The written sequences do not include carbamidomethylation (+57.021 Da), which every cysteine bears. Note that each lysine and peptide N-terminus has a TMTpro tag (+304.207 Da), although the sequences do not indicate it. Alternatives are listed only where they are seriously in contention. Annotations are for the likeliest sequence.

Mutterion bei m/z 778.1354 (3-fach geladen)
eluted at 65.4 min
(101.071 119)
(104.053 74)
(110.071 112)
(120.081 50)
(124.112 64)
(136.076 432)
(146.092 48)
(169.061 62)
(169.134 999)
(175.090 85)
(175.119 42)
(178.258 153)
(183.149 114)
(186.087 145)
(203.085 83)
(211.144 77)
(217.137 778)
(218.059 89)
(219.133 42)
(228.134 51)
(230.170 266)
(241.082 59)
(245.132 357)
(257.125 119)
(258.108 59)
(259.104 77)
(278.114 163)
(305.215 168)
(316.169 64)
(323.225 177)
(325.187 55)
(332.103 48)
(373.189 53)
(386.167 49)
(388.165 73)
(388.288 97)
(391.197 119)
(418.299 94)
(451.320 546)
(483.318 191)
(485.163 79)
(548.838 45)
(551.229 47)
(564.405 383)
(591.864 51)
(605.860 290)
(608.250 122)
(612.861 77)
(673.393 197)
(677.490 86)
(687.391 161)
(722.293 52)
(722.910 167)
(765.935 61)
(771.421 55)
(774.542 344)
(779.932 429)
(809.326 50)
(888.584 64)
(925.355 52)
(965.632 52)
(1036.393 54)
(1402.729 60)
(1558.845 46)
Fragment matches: {"451.320": "y1", "564.405": "y2", "677.490": "y3", "774.542": "y4", "888.584": "y5", "418.299": "b1", "965.632": "b3", "483.318": "b3^2+", "548.838": "b4^2+", "605.860": "b5^2+", "687.391": "b6^2+", "722.910": "b7^2+", "1558.845": "b8", "779.932": "b8^2+", "771.421": "b8-17^2+", "325.187": "internal NPI", "104.053": "immonium M", "136.076": "immonium Y", "305.215": "whole tag"}
Plausible peptides:
1) LKDMNYANPIIK [very strong]
PTMs: only the fixed ones
Elemental formula: C88[13C]21H181N19[15N]6O27S
Explained intensity: 39%
Organism: Mus musculus
Order not shown by the fragments: K2-D3

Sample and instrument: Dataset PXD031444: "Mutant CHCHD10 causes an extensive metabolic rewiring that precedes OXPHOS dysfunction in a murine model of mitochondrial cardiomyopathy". The origin of the sample is Mus musculus. Experimental condition: material: heart. Protease: trypsin. Measured on Orbitrap Fusion Lumos (HCD).